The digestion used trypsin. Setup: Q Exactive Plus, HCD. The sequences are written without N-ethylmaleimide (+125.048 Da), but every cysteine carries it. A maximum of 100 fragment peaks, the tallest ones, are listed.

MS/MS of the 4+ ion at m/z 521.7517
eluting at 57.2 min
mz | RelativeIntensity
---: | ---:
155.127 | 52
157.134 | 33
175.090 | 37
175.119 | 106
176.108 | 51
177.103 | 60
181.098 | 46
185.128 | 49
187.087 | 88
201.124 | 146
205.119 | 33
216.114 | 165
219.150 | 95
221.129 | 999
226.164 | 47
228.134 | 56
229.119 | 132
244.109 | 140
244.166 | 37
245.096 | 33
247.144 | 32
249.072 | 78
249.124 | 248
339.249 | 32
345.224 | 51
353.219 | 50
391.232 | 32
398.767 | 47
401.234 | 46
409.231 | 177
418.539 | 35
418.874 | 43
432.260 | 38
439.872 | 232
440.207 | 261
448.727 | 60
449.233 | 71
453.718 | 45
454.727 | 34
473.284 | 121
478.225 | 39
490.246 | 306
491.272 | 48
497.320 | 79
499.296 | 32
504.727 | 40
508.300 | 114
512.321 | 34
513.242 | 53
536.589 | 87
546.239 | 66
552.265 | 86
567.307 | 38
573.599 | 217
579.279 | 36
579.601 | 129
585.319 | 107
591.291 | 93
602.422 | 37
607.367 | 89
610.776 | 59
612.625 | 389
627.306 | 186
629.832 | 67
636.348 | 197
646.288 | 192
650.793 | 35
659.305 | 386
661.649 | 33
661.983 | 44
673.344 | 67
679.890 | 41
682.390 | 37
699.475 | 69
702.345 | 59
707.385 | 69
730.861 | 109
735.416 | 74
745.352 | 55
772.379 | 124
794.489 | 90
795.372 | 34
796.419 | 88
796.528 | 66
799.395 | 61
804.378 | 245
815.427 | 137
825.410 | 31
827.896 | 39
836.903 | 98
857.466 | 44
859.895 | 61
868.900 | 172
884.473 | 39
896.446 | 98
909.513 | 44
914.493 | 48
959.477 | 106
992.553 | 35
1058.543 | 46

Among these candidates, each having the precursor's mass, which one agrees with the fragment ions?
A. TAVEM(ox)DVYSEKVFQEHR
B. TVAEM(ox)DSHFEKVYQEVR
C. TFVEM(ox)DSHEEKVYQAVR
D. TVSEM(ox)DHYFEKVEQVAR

C, TFVEM(ox)DSHEEKVYQAVR. Totals of matched b and y ions: 3 for A, 4 for B, 18 for C and 5 for D.

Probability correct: 99%
Marked peaks: 175.119 [y1] | 221.129 [a2] | 249.124 [b2] | 345.224 [y3] | 391.232 [int. KVY] | 432.260 [y7++] | 449.233 [y11+++] | 473.284 [y4] | 536.589 [y13+++] | 579.601 [y14+++] | 612.625 [y15+++] | 629.832 [y10++] | 636.348 [y5] | 661.649 [y16+++] | 661.983 [y16+++ 13C] | 673.344 [y11++] | 730.861 [y12++] | 735.416 [y6] | 772.379 [y13-CH4SO++] | 795.372 [y13-H2O++] | 804.378 [y13++] | 836.903 [y14-CH4SO++] | 859.895 [y14-H2O++] | 868.900 [y14++] | 992.553 [y8]